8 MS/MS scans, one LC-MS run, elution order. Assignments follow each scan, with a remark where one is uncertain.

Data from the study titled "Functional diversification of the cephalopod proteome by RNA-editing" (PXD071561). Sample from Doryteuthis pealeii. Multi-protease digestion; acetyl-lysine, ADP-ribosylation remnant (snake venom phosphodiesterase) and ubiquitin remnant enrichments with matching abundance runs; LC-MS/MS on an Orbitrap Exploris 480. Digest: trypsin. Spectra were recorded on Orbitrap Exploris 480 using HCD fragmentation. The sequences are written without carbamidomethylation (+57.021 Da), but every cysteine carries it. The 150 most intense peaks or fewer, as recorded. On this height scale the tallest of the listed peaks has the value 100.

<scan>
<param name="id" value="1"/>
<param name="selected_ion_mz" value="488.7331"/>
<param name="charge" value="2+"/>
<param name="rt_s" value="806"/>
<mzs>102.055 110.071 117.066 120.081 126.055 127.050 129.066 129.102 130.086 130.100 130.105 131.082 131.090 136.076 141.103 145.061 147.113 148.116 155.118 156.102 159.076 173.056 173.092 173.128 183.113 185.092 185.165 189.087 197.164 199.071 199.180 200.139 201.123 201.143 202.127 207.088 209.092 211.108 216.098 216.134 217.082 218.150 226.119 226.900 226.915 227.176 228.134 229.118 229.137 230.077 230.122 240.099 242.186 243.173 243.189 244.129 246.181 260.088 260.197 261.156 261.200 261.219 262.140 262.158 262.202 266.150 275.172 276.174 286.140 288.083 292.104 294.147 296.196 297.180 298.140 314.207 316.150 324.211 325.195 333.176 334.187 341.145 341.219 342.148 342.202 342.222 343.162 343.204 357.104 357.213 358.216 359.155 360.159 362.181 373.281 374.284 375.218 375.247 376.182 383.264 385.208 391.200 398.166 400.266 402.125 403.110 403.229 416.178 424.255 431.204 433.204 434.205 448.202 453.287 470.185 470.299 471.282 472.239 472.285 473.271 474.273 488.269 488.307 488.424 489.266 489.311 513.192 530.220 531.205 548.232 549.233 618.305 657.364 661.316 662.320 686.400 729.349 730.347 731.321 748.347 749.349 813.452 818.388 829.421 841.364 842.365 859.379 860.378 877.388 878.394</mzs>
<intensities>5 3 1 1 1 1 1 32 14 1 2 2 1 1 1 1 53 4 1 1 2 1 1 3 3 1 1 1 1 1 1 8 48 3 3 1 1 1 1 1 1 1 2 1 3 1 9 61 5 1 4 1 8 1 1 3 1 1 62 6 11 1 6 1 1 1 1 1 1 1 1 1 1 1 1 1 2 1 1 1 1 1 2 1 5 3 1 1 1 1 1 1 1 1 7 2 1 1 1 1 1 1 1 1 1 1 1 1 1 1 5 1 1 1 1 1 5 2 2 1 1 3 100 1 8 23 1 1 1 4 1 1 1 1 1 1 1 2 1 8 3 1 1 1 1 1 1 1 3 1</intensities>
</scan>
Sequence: unassigned
Observed mass: 975.452 Da

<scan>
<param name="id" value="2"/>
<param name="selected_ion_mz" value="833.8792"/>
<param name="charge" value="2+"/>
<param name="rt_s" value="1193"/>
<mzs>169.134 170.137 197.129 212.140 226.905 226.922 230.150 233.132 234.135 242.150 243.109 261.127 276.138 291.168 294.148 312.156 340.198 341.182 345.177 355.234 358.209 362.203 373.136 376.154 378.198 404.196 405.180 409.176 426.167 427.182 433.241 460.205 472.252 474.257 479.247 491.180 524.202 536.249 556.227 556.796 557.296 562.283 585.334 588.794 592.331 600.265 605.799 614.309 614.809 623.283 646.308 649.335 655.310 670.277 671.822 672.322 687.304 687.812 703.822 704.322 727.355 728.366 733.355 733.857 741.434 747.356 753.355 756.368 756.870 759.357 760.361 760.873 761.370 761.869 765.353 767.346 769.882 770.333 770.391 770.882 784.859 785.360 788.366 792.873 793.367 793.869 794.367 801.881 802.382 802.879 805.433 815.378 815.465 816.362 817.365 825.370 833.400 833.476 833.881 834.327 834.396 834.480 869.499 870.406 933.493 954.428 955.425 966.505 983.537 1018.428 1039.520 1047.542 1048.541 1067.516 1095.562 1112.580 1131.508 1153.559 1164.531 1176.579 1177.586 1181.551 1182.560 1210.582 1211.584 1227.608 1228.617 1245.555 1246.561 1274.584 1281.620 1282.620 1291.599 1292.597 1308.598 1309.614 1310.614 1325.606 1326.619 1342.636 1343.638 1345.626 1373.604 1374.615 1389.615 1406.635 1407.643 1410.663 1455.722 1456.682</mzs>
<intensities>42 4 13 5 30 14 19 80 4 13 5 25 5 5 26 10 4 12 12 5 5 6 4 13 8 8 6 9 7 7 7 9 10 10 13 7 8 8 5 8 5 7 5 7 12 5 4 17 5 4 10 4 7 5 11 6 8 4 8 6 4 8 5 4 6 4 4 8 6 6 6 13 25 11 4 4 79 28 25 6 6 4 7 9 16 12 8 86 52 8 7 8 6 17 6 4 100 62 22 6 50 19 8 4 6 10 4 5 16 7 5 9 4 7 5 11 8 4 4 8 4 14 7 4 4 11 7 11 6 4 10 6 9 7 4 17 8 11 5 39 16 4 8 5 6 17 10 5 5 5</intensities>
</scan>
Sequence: M(+15.99)LDDENQRLNQM(+15.99)K
Match confidence: 99%
Chemical formula: C65H111N21O26S2
Source protein: Clathrin assembly protein AP180 (AP180, Q9U6M6)
Observed mass: 1665.744 Da
Fragment ions:
m/z 197.129: b2-64
m/z 230.150: y2-64
m/z 233.132: a2
m/z 234.135: a2 13C
m/z 261.127: b2
m/z 276.138: y2-18
m/z 294.148: y2
m/z 312.156: b3-64
m/z 358.209: y3-64
m/z 376.154: b3
m/z 404.196: y3-18
m/z 405.180: y3-17
m/z 427.182: b4-64
m/z 472.252: y4-64
m/z 491.180: b4
m/z 536.249: y4
m/z 556.227: b5-64
m/z 556.796: y9-64^2
m/z 557.296: y9-64^2 13C
m/z 585.334: y5-64
m/z 588.794: y9^2
m/z 614.309: y10-64^2
m/z 614.809: y10-64^2 13C
m/z 623.283: b10^2
m/z 646.308: y10^2
m/z 649.335: y5
m/z 671.822: y11-64^2
m/z 672.322: y11-64^2 13C
m/z 687.304: b11^2
m/z 687.812: b11^2 13C
m/z 703.822: y11^2
m/z 704.322: y11^2 13C
m/z 728.366: y12-64^2
m/z 741.434: y6-64
m/z 760.361: y12^2
m/z 801.881: prec-64^2
m/z 802.382: prec-64^2 13C
m/z 802.879: prec-64^2 13C2
m/z 805.433: y6
m/z 825.370: prec-17^2
m/z 833.881: prec^2
m/z 869.499: y7-64
m/z 933.493: y7
m/z 954.428: b8-64
m/z 955.425: b8-64 13C
m/z 983.537: y8-64
m/z 1018.428: b8
m/z 1047.542: y8
m/z 1048.541: y8 13C
m/z 1067.516: b9-64
m/z 1112.580: y9-64
m/z 1131.508: b9
m/z 1176.579: y9
m/z 1177.586: y9 13C
m/z 1181.551: b10-64
m/z 1182.560: b10-64 13C
m/z 1227.608: y10-64
m/z 1228.617: y10-64 13C
m/z 1245.555: b10
m/z 1246.561: b10 13C
m/z 1274.584: y10-17
m/z 1291.599: y10
m/z 1292.597: y10 13C
m/z 1309.614: b11-64
m/z 1310.614: b11-64 13C
m/z 1342.636: y11-64
m/z 1343.638: y11-64 13C
m/z 1373.604: b11
m/z 1374.615: b11 13C
m/z 1389.615: y11-17
m/z 1406.635: y11
m/z 1407.643: y11 13C
m/z 1455.722: y12-64

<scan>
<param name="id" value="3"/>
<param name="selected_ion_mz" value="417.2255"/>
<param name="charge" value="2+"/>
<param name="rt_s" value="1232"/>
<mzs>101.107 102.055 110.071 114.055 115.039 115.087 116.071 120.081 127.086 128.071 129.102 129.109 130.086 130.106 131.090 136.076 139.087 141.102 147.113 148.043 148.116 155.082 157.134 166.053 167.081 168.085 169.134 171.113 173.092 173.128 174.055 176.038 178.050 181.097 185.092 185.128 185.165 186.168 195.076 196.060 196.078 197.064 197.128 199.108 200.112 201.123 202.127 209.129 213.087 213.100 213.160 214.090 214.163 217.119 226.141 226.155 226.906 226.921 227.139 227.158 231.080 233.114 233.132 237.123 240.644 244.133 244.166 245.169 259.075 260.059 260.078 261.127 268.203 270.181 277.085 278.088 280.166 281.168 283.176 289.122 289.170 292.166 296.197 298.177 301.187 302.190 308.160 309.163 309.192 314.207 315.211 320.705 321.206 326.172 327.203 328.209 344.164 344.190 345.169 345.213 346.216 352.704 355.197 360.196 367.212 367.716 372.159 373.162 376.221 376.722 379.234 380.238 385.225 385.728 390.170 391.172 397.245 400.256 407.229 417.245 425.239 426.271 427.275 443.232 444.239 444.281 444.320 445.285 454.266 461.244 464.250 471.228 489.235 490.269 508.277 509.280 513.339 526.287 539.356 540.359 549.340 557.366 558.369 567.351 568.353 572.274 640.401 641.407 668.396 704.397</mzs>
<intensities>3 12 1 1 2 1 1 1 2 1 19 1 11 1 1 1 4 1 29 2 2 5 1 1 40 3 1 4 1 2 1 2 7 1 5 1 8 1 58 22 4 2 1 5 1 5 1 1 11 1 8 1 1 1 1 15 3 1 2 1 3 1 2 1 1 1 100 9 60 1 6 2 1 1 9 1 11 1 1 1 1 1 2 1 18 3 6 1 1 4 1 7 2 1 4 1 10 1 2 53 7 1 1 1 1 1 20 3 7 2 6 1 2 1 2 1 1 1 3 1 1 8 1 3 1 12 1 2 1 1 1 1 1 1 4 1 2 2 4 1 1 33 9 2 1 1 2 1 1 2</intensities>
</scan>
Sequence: EM(+15.99)LVTPK
Match confidence: 99%
Chemical formula: C36H64N8O12S
Observed mass: 832.436 Da
Fragment ions:
m/z 101.107: Imm-K
m/z 102.055: a1
m/z 129.102: y1-18
m/z 130.086: y1-17
m/z 130.106: y1-18 13C
m/z 131.090: y1-17 13C
m/z 147.113: y1
m/z 148.116: y1 13C
m/z 171.113: int TP-28
m/z 173.128: int VT-28
m/z 181.097: int TP-18
m/z 185.165: int LV-28
m/z 186.168: int LV-28 13C
m/z 199.108: int TP
m/z 200.112: int TP 13C
m/z 201.123: int VT
m/z 202.127: int VT 13C
m/z 213.087: b2-64
m/z 213.160: int LV
m/z 214.090: b2-64 13C
m/z 214.163: int LV 13C
m/z 226.155: y2-18
m/z 227.139: y2-17
m/z 233.132: int M(+15.99)L-28
m/z 244.166: y2
m/z 245.169: y2 13C
m/z 259.075: b2-18
m/z 260.078: b2-18 13C
m/z 261.127: int M(+15.99)L
m/z 270.181: y5-18^2
m/z 277.085: b2
m/z 278.088: b2 13C
m/z 280.166: int VTP-18
m/z 281.168: int VTP-18 13C
m/z 296.197: int LVT-18
m/z 298.177: int VTP
m/z 314.207: int LVT
m/z 315.211: int LVT 13C
m/z 320.705: y6-64^2
m/z 321.206: y6-64^2 13C
m/z 326.172: b3-64
m/z 327.203: y3-18
m/z 328.209: y3-18 13C
m/z 344.190: y6-17^2
m/z 345.213: y3
m/z 346.216: y3 13C
m/z 352.704: y6^2
m/z 360.196: int M(+15.99)LV
m/z 372.159: b3-18
m/z 373.162: b3-18 13C
m/z 385.225: prec-64^2
m/z 385.728: prec-64^2 13C
m/z 390.170: b3
m/z 391.172: b3 13C
m/z 425.239: b4-64
m/z 426.271: y4-18
m/z 427.275: y4-18 13C
m/z 444.281: y4
m/z 445.285: y4 13C
m/z 461.244: a4
m/z 471.228: b4-18
m/z 489.235: b4
m/z 526.287: b5-64
m/z 539.356: y5-18
m/z 540.359: y5-18 13C
m/z 557.366: y5
m/z 558.369: y5 13C
m/z 572.274: b5-18
m/z 640.401: y6-64
m/z 641.407: y6-64 13C
m/z 704.397: y6

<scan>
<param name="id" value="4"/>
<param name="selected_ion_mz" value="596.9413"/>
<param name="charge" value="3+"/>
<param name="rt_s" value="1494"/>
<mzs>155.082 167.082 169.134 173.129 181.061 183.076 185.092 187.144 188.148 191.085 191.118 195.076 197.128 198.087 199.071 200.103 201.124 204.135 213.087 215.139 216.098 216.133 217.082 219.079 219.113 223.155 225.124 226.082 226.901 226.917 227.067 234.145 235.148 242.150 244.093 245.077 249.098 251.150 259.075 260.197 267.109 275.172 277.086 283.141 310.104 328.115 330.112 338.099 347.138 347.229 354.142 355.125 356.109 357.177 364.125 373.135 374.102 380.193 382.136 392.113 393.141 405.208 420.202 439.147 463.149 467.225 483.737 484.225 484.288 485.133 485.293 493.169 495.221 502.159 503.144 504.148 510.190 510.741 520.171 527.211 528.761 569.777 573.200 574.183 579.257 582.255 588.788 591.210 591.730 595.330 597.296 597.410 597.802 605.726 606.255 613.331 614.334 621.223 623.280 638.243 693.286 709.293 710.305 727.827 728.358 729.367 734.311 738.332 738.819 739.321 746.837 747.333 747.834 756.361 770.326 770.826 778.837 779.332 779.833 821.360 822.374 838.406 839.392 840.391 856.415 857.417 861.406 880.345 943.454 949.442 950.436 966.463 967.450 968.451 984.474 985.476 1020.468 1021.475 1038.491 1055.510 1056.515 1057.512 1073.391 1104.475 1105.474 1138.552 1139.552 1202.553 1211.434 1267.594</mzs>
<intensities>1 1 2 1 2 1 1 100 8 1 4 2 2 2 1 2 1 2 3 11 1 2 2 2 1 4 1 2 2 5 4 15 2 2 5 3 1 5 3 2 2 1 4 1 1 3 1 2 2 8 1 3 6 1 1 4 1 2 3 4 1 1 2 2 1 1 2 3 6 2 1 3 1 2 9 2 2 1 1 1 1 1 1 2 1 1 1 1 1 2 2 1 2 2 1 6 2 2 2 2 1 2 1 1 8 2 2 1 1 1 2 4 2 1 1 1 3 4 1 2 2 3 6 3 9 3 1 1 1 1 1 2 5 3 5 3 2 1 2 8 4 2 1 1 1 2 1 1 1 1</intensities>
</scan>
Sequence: TLQDEM(+15.99)AQQDEHLSK
Match confidence: 99%
Chemical formula: C72H117N21O30S
Observed mass: 1787.802 Da
Fragment ions:
m/z 173.129: int LS-28
m/z 187.144: a2
m/z 188.148: a2 13C
m/z 191.085: int M(+15.99)A-28
m/z 197.128: b2-18
m/z 200.103: int AQ
m/z 201.124: int LS
m/z 215.139: b2
m/z 216.098: int QD-28
m/z 216.133: y2-18
m/z 217.082: int DE-28
m/z 219.079: int M(+15.99)A
m/z 223.155: int HL-28
m/z 227.067: int DE-18
m/z 234.145: y2
m/z 235.148: y2 13C
m/z 242.150: int LQ
m/z 244.093: int QD
m/z 245.077: int DE
m/z 249.098: int EH-18
m/z 251.150: int HL
m/z 259.075: int EM(+15.99)-18
m/z 267.109: int EH
m/z 277.086: int EM(+15.99)
m/z 347.138: int M(+15.99)AQ
m/z 347.229: y3
m/z 355.125: int QDE-18
m/z 357.177: int LQD
m/z 364.125: int DEH-18
m/z 373.135: int QDE
m/z 374.102: int DEM(+15.99)-18
m/z 380.193: int EHL
m/z 382.136: int DEH
m/z 392.113: int DEM(+15.99)
m/z 420.202: y7-17^2
m/z 463.149: int DEM(+15.99)A
m/z 467.225: int EHLS
m/z 483.737: y8-18^2
m/z 484.225: y8-17^2
m/z 484.288: y4
m/z 485.293: y4 13C
m/z 495.221: int DEHL
m/z 520.171: int QDEM(+15.99)
m/z 613.331: y5
m/z 614.334: y5 13C
m/z 728.358: y6
m/z 729.367: y6 13C
m/z 778.837: y13-18^2
m/z 779.332: y13-17^2
m/z 779.833: y13-17^2 13C
m/z 838.406: y7-18
m/z 839.392: y7-17
m/z 840.391: y7-17 13C
m/z 856.415: y7
m/z 857.417: y7 13C
m/z 966.463: y8-18
m/z 967.450: y8-17
m/z 968.451: y8-17 13C
m/z 984.474: y8
m/z 985.476: y8 13C
m/z 1038.491: y9-17
m/z 1055.510: y9
m/z 1056.515: y9 13C
m/z 1057.512: y9 13C2
m/z 1138.552: y10-64
m/z 1139.552: y10-64 13C
m/z 1202.553: y10
m/z 1267.594: y11-64

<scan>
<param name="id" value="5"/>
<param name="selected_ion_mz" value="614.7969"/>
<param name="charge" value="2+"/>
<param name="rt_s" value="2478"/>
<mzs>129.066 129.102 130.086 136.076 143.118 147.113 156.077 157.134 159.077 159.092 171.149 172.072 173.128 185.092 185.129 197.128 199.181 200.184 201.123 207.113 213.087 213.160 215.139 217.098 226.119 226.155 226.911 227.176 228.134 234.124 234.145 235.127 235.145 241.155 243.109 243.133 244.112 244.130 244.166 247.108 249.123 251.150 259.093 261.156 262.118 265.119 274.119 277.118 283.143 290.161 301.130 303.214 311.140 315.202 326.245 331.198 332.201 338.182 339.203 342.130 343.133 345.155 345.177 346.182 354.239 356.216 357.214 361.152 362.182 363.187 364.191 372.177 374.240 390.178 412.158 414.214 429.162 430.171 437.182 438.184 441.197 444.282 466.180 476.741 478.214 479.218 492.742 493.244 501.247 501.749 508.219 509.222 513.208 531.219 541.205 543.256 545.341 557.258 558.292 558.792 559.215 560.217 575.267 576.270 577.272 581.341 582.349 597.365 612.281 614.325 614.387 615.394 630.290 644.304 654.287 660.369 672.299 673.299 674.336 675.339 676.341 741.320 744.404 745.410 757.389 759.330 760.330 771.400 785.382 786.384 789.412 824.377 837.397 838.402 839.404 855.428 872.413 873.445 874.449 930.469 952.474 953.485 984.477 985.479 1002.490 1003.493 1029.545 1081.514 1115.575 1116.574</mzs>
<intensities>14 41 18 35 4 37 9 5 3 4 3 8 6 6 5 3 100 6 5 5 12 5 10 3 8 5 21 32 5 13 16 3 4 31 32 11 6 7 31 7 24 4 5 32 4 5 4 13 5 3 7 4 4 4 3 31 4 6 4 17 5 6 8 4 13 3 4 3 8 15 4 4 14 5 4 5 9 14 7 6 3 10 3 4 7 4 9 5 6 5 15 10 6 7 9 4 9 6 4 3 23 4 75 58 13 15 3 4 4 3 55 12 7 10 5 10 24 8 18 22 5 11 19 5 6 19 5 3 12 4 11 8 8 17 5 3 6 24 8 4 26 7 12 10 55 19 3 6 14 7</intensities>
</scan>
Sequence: FEYEDLERK
Match confidence: 90%
Chemical formula: C55H81N13O19
Source protein: Non-muscle myosin II heavy chain (Q8SWQ7)
Observed mass: 1227.579 Da
Fragment ions:
m/z 129.102: y1-18
m/z 130.086: y1-17
m/z 136.076: Imm-Y
m/z 147.113: y1
m/z 249.123: a2
m/z 277.118: b2
m/z 303.214: y2
m/z 476.741: y7^2
m/z 545.341: y4
m/z 660.369: y5
m/z 771.400: y6-18
m/z 789.412: y6
m/z 952.474: y7
m/z 953.485: y7 13C
m/z 1081.514: y8

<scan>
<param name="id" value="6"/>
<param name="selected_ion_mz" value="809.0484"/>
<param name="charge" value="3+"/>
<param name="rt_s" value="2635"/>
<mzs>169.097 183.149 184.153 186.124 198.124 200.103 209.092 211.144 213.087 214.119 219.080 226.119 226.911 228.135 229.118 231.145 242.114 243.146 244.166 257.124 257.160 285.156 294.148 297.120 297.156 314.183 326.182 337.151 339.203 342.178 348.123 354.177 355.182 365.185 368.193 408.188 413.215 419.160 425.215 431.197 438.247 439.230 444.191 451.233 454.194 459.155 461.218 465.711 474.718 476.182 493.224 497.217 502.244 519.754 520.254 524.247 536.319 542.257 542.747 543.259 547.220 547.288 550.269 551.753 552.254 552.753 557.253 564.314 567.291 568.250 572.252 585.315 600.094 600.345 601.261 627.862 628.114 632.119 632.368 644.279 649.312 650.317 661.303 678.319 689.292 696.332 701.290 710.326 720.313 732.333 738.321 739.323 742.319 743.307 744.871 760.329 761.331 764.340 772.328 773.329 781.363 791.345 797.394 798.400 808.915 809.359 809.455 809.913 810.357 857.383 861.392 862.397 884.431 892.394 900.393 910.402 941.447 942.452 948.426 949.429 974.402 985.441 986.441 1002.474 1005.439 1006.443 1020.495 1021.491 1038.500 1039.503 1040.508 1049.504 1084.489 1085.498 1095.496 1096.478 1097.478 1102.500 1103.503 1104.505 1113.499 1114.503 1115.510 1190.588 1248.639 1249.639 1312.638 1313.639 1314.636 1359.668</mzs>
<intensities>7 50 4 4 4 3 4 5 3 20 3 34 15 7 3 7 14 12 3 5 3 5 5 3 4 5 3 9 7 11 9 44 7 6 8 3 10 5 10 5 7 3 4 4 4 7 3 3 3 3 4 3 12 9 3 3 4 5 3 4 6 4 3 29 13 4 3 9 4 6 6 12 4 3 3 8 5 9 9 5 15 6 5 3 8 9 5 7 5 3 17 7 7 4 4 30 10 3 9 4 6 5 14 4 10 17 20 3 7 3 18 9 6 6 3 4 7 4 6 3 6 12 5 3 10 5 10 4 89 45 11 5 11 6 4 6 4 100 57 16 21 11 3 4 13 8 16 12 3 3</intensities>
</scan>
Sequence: GGVQAEM(+15.99)APQQPIPGSPDFHAM(+15.99)K
Match confidence: 99%
Chemical formula: C104H161N29O34S2
Source protein: Clathrin assembly protein AP180 (AP180, Q9U6M6)
Observed mass: 2424.123 Da
Fragment ions:
m/z 186.124: a3
m/z 214.119: b3
m/z 242.114: int PGS
m/z 285.156: int GVQ
m/z 294.148: y2
m/z 297.156: int APQ
m/z 314.183: a4
m/z 339.203: int QPI
m/z 342.178: b4
m/z 348.123: int AEM(+15.99)
m/z 354.177: int PQQ
m/z 355.182: int PQQ 13C
m/z 365.185: y3
m/z 413.215: b5
m/z 419.160: int AEM(+15.99)A
m/z 425.215: int APQQ
m/z 431.197: y7^2
m/z 438.247: y4-64
m/z 444.191: int M(+15.99)APQ
m/z 451.233: int PQQP
m/z 454.194: int PGSPD
m/z 465.711: y8-18^2
m/z 474.718: y8^2
m/z 476.182: int QAEM(+15.99)
m/z 497.217: int PDFH
m/z 502.244: y4
m/z 519.754: y10-64^2
m/z 520.254: y10-64^2 13C
m/z 524.247: b6-18
m/z 542.257: b6
m/z 542.747: y10-18^2
m/z 543.259: b6 13C
m/z 551.753: y10^2
m/z 552.254: y10^2 13C
m/z 552.753: y10^2 13C2
m/z 564.314: int PQQPI
m/z 568.250: int PDFHA
m/z 585.315: y5-64
m/z 601.261: int PGSPDF
m/z 649.312: y5
m/z 650.317: y5 13C
m/z 689.292: b7
m/z 696.332: b8-64
m/z 732.333: a8
m/z 742.319: b8-18
m/z 743.307: b8-17
m/z 760.329: b8
m/z 761.331: b8 13C
m/z 764.340: y6
m/z 797.394: y7-64
m/z 798.400: y7-64 13C
m/z 857.383: b9
m/z 861.392: y7
m/z 862.397: y7 13C
m/z 884.431: y8-64
m/z 941.447: y9-64
m/z 942.452: y9-64 13C
m/z 948.426: y8
m/z 949.429: y8 13C
m/z 985.441: b10
m/z 986.441: b10 13C
m/z 1005.439: y9
m/z 1006.443: y9 13C
m/z 1038.500: y10-64
m/z 1039.503: y10-64 13C
m/z 1040.508: y10-64 13C2
m/z 1049.504: b11-64
m/z 1084.489: y10-18
m/z 1085.498: a11
m/z 1095.496: b11-18
m/z 1096.478: b11-17
m/z 1097.478: b11-17 13C
m/z 1102.500: y10
m/z 1103.503: y10 13C
m/z 1104.505: y10 13C2
m/z 1113.499: b11
m/z 1114.503: b11 13C
m/z 1115.510: b11 13C2
m/z 1248.639: y12-64
m/z 1249.639: y12-64 13C
m/z 1312.638: y12
m/z 1313.639: y12 13C
m/z 1314.636: y12 13C2

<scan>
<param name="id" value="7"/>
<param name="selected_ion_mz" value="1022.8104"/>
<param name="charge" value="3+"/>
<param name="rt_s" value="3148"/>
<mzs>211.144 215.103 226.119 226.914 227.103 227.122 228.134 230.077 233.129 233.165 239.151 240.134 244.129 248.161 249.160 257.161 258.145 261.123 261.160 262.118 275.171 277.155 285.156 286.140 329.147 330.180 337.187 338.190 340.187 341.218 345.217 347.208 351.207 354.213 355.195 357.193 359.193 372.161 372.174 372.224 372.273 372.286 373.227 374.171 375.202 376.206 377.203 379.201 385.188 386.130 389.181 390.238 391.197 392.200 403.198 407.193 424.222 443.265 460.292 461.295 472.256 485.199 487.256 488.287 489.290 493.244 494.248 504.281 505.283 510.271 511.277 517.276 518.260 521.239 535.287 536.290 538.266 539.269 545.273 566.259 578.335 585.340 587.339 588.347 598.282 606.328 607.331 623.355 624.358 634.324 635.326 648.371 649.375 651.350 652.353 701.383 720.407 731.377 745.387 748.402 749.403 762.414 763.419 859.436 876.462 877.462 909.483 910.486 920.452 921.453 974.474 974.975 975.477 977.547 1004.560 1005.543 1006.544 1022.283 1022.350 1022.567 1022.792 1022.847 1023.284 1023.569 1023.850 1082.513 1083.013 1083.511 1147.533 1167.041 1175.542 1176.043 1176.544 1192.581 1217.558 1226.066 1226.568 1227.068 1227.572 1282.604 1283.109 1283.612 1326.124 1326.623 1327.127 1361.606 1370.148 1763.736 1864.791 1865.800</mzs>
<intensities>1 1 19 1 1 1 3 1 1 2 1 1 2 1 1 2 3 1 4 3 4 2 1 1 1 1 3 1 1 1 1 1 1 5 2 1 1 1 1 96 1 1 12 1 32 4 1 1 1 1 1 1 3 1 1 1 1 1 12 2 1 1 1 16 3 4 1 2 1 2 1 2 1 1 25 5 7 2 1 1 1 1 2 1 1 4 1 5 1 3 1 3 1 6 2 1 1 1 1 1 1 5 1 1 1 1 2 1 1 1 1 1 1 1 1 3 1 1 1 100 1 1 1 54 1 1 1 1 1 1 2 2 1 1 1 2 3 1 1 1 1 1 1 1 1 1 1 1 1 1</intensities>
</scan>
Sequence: VDNSSLTGESEPQSRSAEFTNENPLETK
Match confidence: 60%
Alternative assignments: something unlisted 40%
Observed mass: 3065.409 Da
Fragment ions:
m/z 215.103: b2
m/z 248.161: y2
m/z 329.147: b3
m/z 359.193: y3-18
m/z 377.203: y3
m/z 485.199: b5-18
m/z 587.339: y5
m/z 588.347: y5 13C
m/z 598.282: b6-18
m/z 701.383: y6
m/z 974.474: y17^2
m/z 974.975: y17^2 13C
m/z 975.477: y17^2 13C2
m/z 1082.513: y19^2
m/z 1083.013: y19^2 13C
m/z 1083.511: y19^2 13C2
m/z 1175.542: y21^2
m/z 1176.043: y21^2 13C
m/z 1176.544: y21^2 13C2
m/z 1192.581: y10
m/z 1217.558: y22-17^2
m/z 1226.066: y22^2
m/z 1226.568: y22^2 13C
m/z 1227.068: y22^2 13C2
m/z 1227.572: y22^2 13C3
m/z 1282.604: y23^2
m/z 1283.109: y23^2 13C
m/z 1283.612: y23^2 13C2
m/z 1326.124: y24^2
m/z 1326.623: y24^2 13C
m/z 1327.127: y24^2 13C2

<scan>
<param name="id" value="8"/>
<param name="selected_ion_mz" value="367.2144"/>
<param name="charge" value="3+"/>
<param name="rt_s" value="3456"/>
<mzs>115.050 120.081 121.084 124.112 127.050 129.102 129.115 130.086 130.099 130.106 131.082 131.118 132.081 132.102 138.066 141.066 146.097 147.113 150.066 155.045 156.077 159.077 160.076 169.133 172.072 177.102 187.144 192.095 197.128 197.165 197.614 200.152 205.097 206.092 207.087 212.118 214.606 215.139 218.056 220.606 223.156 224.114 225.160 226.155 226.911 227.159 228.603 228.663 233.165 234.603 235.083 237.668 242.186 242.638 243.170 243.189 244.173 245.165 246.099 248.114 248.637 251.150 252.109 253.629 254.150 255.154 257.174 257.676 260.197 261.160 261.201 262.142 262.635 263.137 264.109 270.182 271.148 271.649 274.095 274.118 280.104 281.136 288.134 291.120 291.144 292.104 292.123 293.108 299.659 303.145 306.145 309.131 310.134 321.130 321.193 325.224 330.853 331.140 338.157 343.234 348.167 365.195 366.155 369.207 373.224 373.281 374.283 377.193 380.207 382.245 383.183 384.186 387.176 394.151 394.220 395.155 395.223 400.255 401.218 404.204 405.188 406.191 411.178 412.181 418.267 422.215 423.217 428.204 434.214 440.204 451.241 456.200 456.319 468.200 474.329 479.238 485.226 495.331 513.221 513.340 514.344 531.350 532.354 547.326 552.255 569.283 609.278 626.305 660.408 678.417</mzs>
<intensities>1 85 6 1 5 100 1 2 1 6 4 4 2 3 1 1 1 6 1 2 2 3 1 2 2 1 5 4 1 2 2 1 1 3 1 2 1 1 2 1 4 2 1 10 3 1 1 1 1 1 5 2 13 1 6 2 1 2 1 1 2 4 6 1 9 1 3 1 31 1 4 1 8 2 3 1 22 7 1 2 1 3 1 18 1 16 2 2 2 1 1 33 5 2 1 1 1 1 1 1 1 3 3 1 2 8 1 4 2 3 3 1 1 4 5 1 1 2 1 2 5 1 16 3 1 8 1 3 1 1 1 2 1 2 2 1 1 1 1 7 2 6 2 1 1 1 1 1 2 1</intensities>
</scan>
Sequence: GNHLFGTLKL
Match confidence: 99%
Chemical formula: C51H82N14O13
Observed mass: 1098.621 Da
Fragment ions:
m/z 120.081: Imm-F
m/z 121.084: Imm-F 13C
m/z 131.082: int GT-28
m/z 132.102: y1
m/z 141.066: int GT-18
m/z 155.045: b2-17
m/z 159.077: int GT
m/z 172.072: b2
m/z 177.102: int FG-28
m/z 187.144: y3^2
m/z 197.128: int TL-18
m/z 205.097: int FG
m/z 215.139: int TL
m/z 223.156: int HL-28
m/z 224.114: int NH-28
m/z 228.663: y4-18^2
m/z 233.165: int LF-28
m/z 237.668: y4^2
m/z 242.186: y2-18
m/z 243.170: y2-17
m/z 243.189: y2-18 13C
m/z 244.173: y2-17 13C
m/z 251.150: int HL
m/z 252.109: int NH
m/z 257.174: y5-18^2
m/z 257.676: y5-18^2 13C
m/z 260.197: y2
m/z 261.160: int LF
m/z 261.201: y2 13C
m/z 281.136: a3
m/z 288.134: int FGT-18
m/z 291.120: b3-18
m/z 292.104: b3-17
m/z 292.123: b3-18 13C
m/z 293.108: b3-17 13C
m/z 306.145: int FGT
m/z 309.131: b3
m/z 310.134: b3 13C
m/z 325.224: int TLK-18
m/z 343.234: int TLK
m/z 365.195: int NHL
m/z 373.281: y3
m/z 374.283: y3 13C
m/z 394.220: a4
m/z 395.223: a4 13C
m/z 400.255: int GTLK
m/z 404.204: b4-18
m/z 405.188: b4-17
m/z 406.191: b4-17 13C
m/z 422.215: b4
m/z 423.217: b4 13C
m/z 456.319: y4-18
m/z 474.329: y4
m/z 513.340: y5-18
m/z 514.344: y5-18 13C
m/z 531.350: y5
m/z 532.354: y5 13C
m/z 552.255: b5-17
m/z 569.283: b5
m/z 609.278: b6-17
m/z 626.305: b6
m/z 660.408: y6-18
m/z 678.417: y6